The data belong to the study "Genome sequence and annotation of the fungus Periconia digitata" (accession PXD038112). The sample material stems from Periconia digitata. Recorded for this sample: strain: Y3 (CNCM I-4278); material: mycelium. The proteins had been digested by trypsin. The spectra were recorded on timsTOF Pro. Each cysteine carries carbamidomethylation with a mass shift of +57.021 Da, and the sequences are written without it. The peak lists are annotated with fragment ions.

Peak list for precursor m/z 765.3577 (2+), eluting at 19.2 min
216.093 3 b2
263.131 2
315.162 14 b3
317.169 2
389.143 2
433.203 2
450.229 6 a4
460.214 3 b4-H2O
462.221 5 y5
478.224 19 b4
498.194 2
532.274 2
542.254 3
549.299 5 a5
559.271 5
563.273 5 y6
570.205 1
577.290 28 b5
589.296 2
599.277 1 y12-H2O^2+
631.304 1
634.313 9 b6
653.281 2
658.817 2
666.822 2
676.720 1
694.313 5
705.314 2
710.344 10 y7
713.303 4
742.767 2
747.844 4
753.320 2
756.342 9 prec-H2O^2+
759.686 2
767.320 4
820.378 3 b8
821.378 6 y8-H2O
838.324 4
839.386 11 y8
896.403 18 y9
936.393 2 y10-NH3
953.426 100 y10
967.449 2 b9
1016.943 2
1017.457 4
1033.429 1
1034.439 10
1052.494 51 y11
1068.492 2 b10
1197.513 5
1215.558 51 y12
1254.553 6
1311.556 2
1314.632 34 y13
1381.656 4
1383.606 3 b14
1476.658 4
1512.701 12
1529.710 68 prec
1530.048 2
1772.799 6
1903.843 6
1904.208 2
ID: SQVYVGGEFTGGNSK
Probability correct: 0.99
Monoisotopic mass: 1528.7158 Da
Share of listed intensity explained: 79%
Protein: Uncharacterized protein (PDIGIT_LOCUS2142, A0A9W4U655)
Protein positions: 169-183
Taxon: Periconia digitata
Measured neutral mass: 1528.701 Da
Order taken from the database: S1-Q2, G11-S14